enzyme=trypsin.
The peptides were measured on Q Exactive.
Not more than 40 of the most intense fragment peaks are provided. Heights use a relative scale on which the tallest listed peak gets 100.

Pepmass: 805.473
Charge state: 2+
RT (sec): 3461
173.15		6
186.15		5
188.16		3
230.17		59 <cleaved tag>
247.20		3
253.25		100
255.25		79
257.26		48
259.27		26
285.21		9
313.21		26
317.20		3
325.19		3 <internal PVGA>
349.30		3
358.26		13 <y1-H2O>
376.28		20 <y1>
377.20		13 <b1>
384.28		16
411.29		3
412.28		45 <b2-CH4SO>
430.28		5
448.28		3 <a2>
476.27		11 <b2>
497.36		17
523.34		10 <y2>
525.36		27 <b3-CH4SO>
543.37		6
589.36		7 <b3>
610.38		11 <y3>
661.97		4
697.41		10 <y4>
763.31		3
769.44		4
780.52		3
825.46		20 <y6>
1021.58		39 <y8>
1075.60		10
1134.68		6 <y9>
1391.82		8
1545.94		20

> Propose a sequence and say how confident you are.
(tmt)-M(ox)VLPVGASSFK(tmt)
Estimated confidence: almost certain

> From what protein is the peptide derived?
phosphopyruvate hydratase (KIW84_031434, A0A9D4XT24, Pisum sativum), residues 174 to 184.